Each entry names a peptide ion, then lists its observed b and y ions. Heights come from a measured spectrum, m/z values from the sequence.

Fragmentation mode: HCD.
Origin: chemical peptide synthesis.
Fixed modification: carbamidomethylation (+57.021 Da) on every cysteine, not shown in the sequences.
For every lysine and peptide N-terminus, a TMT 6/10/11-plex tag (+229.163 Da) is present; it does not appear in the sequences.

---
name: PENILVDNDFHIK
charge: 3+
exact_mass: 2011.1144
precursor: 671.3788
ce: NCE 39
Mz: [313.713, 376.276, 387.247, 444.761, 456.266, 489.360, 501.782, 559.296, 570.308, 626.419, 665.372, 683.393, 773.487, 796.477, 888.514, 895.545, 1002.557, 1010.572, 1117.584, 1239.642, 1386.710]
rel: [390, 999, 80, 10, 130, 809, 30, 20, 380, 200, 10, 350, 50, 210, 20, 60, 20, 60, 20, 60, 10]
ann: ["y3^2+", "y1", "y4^2+", "y5^2+", "b2", "y2", "y6^2+", "y7^2+", "b3", "y3", "y9^2+", "b4", "y4", "b5", "y5", "b6", "y6", "b7", "y7", "b9", "b10"]

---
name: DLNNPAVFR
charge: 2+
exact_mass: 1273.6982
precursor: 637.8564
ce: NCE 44
Mz: [175.119, 322.187, 345.197, 421.256, 458.281, 492.293, 572.324, 589.346, 686.367, 703.389, 783.420, 817.432, 854.457, 930.516, 953.525]
rel: [999, 200, 979, 70, 290, 30, 669, 260, 979, 50, 100, 50, 120, 210, 20]
ann: ["y1", "y2", "b1", "y3", "b2", "y4", "b3", "y5", "b4", "y6", "b5", "y7", "b6", "y8", "b7"]

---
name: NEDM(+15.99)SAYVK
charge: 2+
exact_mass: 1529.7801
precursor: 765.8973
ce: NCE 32
Mz: [344.213, 376.276, 473.256, 475.344, 588.283, 638.407, 709.445, 735.318, 796.477, 822.350, 893.387, 943.512, 1056.451, 1058.539, 1155.519, 1187.582]
rel: [270, 699, 280, 280, 999, 270, 290, 60, 230, 50, 140, 270, 170, 100, 190, 50]
ann: ["b1", "y1", "b2", "y2", "b3", "y3", "y4", "b4", "y5", "b5", "b6", "y6", "b7", "y7", "b8", "y8"]

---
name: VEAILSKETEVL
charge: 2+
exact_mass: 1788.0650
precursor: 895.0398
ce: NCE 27
Mz: [329.239, 458.281, 529.318, 600.392, 642.402, 664.913, 715.437, 755.486, 779.958, 829.492, 842.518, 947.561, 1034.593, 1147.677, 1260.761, 1331.798, 1460.841]
rel: [120, 110, 70, 70, 100, 150, 120, 70, 629, 999, 40, 30, 60, 80, 30, 40, 40]
ann: ["b1", "b2", "b3", "b7^2+", "b4", "b8^2+", "b9^2+", "b5", "b10^2+", "b11^2+", "b6", "y6", "y7", "y8", "y9", "y10", "y11"]

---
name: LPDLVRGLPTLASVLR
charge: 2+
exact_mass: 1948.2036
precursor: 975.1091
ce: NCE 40
Mz: [175.119, 288.203, 343.254, 387.271, 440.307, 474.303, 545.341, 547.350, 555.334, 591.870, 595.877, 641.404, 646.400, 658.425, 668.418, 697.946, 702.942, 738.461, 755.459, 759.472, 767.486, 781.977, 803.986, 831.511, 856.525, 888.053, 923.588, 969.609, 980.609, 1026.631, 1093.693, 1291.794, 1394.884, 1404.878, 1475.915, 1562.947, 1606.964, 1662.015, 1775.099]
rel: [849, 100, 999, 50, 30, 60, 50, 20, 599, 20, 20, 50, 80, 70, 180, 779, 130, 210, 20, 40, 160, 390, 210, 110, 390, 90, 80, 80, 60, 410, 50, 90, 30, 60, 40, 40, 30, 30, 90]
ann: ["y1", "y2", "b1", "y3", "b2", "y4", "y5", "b8^2+", "b3", "y11^2+", "b9^2+", "y12^2+", "b10^2+", "y6", "b4", "y13^2+", "b11^2+", "b12^2+", "y14^2+", "y7", "b5", "b13^2+", "y15^2+", "b14^2+", "y8", "b15^2+", "b6", "y9", "b7", "y10", "b8", "b10", "y13", "b11", "b12", "b13", "y15", "b14", "b15"]

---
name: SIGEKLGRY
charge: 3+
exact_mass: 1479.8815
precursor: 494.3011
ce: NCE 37
Mz: [182.081, 317.202, 395.204, 430.286, 433.276, 487.308, 508.288, 526.309, 543.850, 572.361, 582.851, 616.350, 1051.610, 1164.694]
rel: [120, 180, 70, 130, 100, 999, 80, 160, 250, 380, 300, 240, 70, 60]
ann: ["y1", "b1", "y3", "b2", "y5^2+", "b3", "y4", "y7^2+", "b6^2+", "b7^2+", "y8^2+", "b4", "y7", "y8"]

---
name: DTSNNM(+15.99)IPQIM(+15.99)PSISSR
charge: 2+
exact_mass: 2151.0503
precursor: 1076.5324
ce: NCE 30
Mz: [175.119, 345.197, 349.183, 446.245, 533.277, 646.352, 647.320, 761.363, 793.387, 908.398, 1021.482, 1131.583, 1359.678]
rel: [250, 500, 250, 250, 250, 749, 250, 375, 250, 500, 999, 999, 250]
ann: ["y1", "b1", "y3", "b2", "b3", "y6", "b4", "b5", "y7", "b6", "b7", "y10", "b10"]

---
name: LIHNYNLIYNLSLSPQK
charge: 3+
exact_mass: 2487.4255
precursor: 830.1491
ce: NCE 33
Mz: [297.202, 301.197, 343.254, 344.713, 354.224, 376.276, 435.755, 456.338, 492.777, 504.334, 549.319, 593.397, 601.387, 605.861, 687.393, 688.419, 707.440, 744.414, 800.956, 844.472, 870.503, 888.535, 944.530, 984.546, 1001.619, 1097.630, 1115.662, 1210.715, 1278.725, 1373.778]
rel: [20, 120, 30, 30, 90, 190, 110, 40, 689, 60, 999, 60, 729, 410, 190, 480, 40, 240, 170, 30, 50, 260, 10, 40, 60, 90, 50, 70, 60, 30]
ann: ["b3^2+", "y3^2+", "b1", "y4^2+", "b4^2+", "y1", "b5^2+", "b2", "b6^2+", "y2", "b7^2+", "b3", "y3", "b8^2+", "b9^2+", "y4", "b4", "b10^2+", "b11^2+", "b12^2+", "b5", "y6", "b14^2+", "b6", "y7", "b7", "y8", "b8", "y9", "b9"]

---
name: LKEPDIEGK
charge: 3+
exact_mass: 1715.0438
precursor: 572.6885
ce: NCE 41
Mz: [343.254, 350.760, 376.276, 415.281, 433.297, 463.807, 521.321, 562.340, 577.863, 642.384, 670.895, 675.424, 687.406, 700.512, 790.451, 829.555, 887.504, 1016.546, 1041.635, 1154.719, 1283.761]
rel: [160, 110, 100, 310, 430, 40, 999, 280, 60, 80, 30, 450, 80, 60, 70, 70, 450, 60, 110, 10, 20]
ann: ["b1", "b2^2+", "y1", "b3^2+", "y2", "b4^2+", "b5^2+", "y3", "b6^2+", "b7^2+", "b8^2+", "y4", "y8^2+", "b2", "y5", "b3", "y6", "y7", "b5", "b6", "b7"]

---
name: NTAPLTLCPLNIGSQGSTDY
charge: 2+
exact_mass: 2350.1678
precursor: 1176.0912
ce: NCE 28
Mz: [182.081, 297.108, 344.213, 398.156, 445.261, 516.298, 542.209, 613.351, 670.268, 726.435, 757.300, 814.321, 827.482, 927.405, 940.567, 1041.448, 1100.597, 1251.585, 1310.734, 1411.616, 1424.777, 1537.861, 1594.882, 1681.914, 1809.973, 1835.884]
rel: [20, 70, 80, 50, 160, 909, 100, 40, 140, 380, 80, 330, 350, 180, 649, 130, 999, 320, 220, 100, 260, 300, 50, 30, 30, 20]
ann: ["y1", "y2", "b1", "y3", "b2", "b3", "y5", "b4", "y6", "b5", "y7", "y8", "b6", "y9", "b7", "y10", "b8", "y12", "b10", "y13", "b11", "b12", "b13", "b14", "b15", "y17"]

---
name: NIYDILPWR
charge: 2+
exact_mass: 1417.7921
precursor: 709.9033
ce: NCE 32
Mz: [175.119, 344.213, 361.198, 457.297, 458.251, 571.335, 620.361, 684.419, 735.387, 799.446, 848.472, 961.556, 1058.608, 1075.594, 1244.688]
rel: [250, 200, 10, 180, 170, 70, 70, 929, 999, 70, 320, 460, 20, 110, 60]
ann: ["y1", "b1", "y2", "b2", "y3", "y4", "b3", "y5", "b4", "y6", "b5", "b6", "b7", "y8", "b8"]

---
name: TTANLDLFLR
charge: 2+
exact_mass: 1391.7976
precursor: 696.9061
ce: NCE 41
Mz: [175.119, 288.203, 331.218, 432.266, 435.271, 503.303, 548.355, 617.346, 663.382, 730.430, 776.466, 845.457, 890.509, 958.541, 961.547, 1062.594, 1105.609]
rel: [669, 90, 180, 180, 80, 190, 919, 450, 60, 100, 40, 999, 50, 200, 80, 100, 50]
ann: ["y1", "y2", "b1", "b2", "y3", "b3", "y4", "b4", "y5", "b5", "y6", "b6", "y7", "b7", "y8", "y9", "b8"]

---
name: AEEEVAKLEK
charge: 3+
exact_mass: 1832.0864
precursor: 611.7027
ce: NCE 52
Mz: [301.207, 376.276, 430.250, 488.334, 505.318, 559.292, 573.387, 608.353, 618.402, 688.335, 787.404, 858.441]
rel: [519, 410, 579, 10, 230, 629, 10, 20, 190, 999, 320, 180]
ann: ["b1", "y1", "b2", "y4^2+", "y2", "b3", "y6^2+", "b7^2+", "y3", "b4", "b5", "b6"]